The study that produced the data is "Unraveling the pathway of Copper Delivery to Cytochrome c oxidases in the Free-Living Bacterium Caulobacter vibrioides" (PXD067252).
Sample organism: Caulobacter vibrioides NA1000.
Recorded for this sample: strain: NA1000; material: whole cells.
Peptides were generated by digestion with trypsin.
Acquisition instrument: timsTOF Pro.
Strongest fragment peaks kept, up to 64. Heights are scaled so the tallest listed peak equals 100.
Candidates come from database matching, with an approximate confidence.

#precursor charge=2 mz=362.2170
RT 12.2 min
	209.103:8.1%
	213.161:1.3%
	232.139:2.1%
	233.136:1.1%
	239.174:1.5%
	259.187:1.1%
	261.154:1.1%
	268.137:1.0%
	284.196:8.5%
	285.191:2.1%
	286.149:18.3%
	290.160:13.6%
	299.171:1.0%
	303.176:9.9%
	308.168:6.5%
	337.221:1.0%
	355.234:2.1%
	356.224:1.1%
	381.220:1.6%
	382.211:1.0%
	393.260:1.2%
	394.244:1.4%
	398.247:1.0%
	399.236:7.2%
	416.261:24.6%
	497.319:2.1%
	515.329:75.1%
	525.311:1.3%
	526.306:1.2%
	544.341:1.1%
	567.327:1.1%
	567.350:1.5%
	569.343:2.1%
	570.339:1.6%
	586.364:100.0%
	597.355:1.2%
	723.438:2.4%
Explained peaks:
- 586.364: y(6)
- 515.329: y(5)
- 416.261: y(4)
- 286.149: y(3)-NH3
- 290.160: b(3)-H2O
- 303.176: y(3)
- 284.196: internal-AVI
- 209.103: b(2)
- 399.236: y(4)-NH3
- 308.168: b(3)
- 232.139: y(2)
- 569.343: y(6)-NH3
- 355.234: internal-AVIA
- 398.247: y(4)-H2O
Proposed peptide: HAVIAGR [secure]
Elemental formula: C31H54N12O8
Calculated monoisotopic mass: 722.4188 Da
Mass error: +1.0 ppm
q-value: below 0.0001
Protein's organism: Caulobacter vibrioides
Precursor neutral mass: 722.419 Da